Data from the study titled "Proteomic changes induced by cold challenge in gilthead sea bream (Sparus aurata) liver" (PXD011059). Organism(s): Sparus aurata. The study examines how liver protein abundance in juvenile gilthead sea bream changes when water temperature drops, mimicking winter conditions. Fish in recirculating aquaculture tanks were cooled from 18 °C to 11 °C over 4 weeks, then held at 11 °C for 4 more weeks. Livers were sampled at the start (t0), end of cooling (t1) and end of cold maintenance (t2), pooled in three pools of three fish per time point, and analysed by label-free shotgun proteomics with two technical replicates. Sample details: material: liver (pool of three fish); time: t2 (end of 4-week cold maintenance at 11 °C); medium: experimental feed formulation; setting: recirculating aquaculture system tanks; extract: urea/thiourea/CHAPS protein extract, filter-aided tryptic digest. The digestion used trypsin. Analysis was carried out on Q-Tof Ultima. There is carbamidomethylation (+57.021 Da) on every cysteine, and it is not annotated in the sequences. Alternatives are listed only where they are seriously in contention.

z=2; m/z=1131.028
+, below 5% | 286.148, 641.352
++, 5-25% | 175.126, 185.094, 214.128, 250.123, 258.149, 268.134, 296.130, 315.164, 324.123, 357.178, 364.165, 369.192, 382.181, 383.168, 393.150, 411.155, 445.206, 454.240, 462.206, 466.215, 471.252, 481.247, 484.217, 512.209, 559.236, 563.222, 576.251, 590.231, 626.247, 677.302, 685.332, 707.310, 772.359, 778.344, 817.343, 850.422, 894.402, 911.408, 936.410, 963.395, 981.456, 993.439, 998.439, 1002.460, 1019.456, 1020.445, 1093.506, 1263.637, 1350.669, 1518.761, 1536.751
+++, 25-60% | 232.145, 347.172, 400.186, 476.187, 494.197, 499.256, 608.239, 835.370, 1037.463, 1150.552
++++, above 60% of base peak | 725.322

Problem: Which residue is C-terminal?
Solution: It is arginine (R).

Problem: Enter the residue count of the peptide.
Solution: Residues: 21.

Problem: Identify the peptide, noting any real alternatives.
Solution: [Gln->pyro-Glu]-QDPSTNVWSLITTGTTNDDGR (99%)

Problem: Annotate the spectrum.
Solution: 175.126 y1+, 185.094 int PS, 232.145 y2+, 268.134 int PST-H2O, 286.148 int PST, 296.130 a3+, 324.123 b3+, 347.172 y3+, 383.168 a4+, 393.150 b4-H2O+, 400.186 int PSTN, 411.155 b4+, 462.206 y4+, 484.217 a5+, 494.197 b5-H2O+, 499.256 int PSTNV, 512.209 b5+, 576.251 y5+, 608.239 b6-H2O+, 626.247 b6+, 677.302 y6+, 685.332 int PSTNVW, 707.310 b7-H2O+, 725.322 b7+, 778.344 y7+, 817.343 y8-H2O+, 835.370 y8+, 911.408 b8+, 936.410 y9+, 998.439 b9+, 1019.456 y10-H2O+, 1020.445 y10-NH3+, 1037.463 y10+, 1093.506 b10-H2O+, 1150.552 y11+, 1263.637 y12+, 1350.669 y13+, 1518.761 y14-H2O+, 1536.751 y14+